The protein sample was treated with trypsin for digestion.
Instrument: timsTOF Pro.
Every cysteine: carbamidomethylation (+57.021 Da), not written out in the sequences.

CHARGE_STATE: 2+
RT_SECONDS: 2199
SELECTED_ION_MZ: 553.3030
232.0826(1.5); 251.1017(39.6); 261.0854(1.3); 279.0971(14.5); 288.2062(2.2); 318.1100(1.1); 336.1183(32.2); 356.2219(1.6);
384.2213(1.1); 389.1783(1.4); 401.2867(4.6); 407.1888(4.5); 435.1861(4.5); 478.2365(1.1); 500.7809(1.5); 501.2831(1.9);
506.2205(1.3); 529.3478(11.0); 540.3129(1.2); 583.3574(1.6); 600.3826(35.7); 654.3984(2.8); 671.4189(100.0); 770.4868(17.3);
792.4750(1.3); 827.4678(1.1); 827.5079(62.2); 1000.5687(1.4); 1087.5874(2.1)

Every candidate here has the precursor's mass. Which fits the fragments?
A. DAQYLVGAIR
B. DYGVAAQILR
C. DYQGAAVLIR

Choice B, DYGVAAQILR. b and y ion matches: 1 for A, 11 for B and 4 for C.

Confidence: secure, 99%
Fragment ions: a2 251.1017, b2-H2O 261.0854, b2 279.0971, y2 288.2062, b3-H2O 318.1100, b3 336.1183, int(AAQI) 384.2213, y3 401.2867, a4 407.1888, b4 435.1861, b5 506.2205, y4 529.3478, y5-NH3 583.3574, y5 600.3826, y6-NH3 654.3984, y6 671.4189, y7 770.4868, y8 827.5079